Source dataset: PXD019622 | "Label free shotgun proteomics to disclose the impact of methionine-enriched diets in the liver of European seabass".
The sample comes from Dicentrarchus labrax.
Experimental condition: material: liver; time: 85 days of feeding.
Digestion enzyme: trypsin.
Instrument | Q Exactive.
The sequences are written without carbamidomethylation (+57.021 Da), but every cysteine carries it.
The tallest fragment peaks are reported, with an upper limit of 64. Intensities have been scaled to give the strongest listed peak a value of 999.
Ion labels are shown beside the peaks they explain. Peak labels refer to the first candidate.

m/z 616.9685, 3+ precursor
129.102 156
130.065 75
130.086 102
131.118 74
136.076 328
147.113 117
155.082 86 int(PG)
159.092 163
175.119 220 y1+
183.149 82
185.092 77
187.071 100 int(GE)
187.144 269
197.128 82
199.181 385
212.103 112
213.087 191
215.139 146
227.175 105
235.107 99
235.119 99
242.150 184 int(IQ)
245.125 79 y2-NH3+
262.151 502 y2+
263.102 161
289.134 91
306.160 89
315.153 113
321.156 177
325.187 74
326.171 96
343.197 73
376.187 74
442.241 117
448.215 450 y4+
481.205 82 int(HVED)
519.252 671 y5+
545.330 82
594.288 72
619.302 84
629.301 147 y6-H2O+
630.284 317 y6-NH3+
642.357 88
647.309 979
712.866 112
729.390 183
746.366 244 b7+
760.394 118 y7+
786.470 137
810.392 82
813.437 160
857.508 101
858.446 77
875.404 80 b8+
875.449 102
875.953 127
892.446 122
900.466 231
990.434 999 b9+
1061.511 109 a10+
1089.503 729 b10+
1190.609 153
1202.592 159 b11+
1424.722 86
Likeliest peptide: [Gln->pyro-Glu]-QPGMLHVEDVIQAGESR
Reliability: 99%
Also possible: none in contention
Precursor error: +0.0 ppm | Share of listed intensity explained: 44% | Organism: Dicentrarchus labrax | Neutral mass: 1847.884 Da